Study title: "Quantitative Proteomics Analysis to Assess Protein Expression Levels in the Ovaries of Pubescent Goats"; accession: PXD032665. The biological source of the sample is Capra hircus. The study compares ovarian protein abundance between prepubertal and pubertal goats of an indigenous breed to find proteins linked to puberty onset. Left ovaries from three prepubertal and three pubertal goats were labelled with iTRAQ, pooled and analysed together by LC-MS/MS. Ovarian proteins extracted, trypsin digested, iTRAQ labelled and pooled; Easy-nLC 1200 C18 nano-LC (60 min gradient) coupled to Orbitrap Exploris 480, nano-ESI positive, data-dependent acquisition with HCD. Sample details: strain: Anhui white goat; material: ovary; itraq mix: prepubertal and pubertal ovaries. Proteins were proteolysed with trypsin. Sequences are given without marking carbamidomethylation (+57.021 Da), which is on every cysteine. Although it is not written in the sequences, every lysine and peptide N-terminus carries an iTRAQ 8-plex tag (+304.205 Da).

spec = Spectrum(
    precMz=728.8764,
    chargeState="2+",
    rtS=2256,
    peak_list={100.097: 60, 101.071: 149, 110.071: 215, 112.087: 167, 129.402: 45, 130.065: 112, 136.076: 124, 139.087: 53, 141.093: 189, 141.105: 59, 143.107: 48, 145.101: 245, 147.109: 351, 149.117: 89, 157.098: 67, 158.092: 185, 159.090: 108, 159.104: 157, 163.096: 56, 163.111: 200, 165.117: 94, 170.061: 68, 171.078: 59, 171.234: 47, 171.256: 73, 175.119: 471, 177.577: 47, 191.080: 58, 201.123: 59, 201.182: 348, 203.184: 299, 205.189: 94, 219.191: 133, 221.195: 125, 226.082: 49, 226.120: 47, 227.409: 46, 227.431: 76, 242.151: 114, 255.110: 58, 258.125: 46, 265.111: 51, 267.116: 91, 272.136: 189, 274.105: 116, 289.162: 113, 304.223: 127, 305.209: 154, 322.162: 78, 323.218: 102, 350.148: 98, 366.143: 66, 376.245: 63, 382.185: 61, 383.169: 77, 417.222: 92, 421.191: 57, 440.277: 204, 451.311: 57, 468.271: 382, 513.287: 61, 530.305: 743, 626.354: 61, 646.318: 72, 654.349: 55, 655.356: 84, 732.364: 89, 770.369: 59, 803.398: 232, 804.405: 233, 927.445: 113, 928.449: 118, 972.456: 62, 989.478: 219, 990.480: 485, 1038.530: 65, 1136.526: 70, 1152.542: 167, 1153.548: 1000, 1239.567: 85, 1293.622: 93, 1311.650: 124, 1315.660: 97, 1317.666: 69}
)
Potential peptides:
  YWASDLQNR [0.99]
PTMs: only the fixed ones; Calculated monoisotopic mass: 1455.7413 Da; Explained intensity: 36%; Observed mass: 1455.738 Da
Interpreted peaks:
101.071: Q immonium
112.087: R-NH3 immonium
136.076: Y immonium
158.092: y1-NH3
159.090: W immonium
175.119: y1
272.136: y2-NH3
274.105: ASD internal
289.162: y2
417.222: y3
440.277: a1
468.271: b1
530.305: y4
626.354: a2
654.349: b2
732.364: y6
803.398: y7
804.405: y7 iso1
927.445: b5
928.449: b5 iso1
972.456: y8-NH3
989.478: y8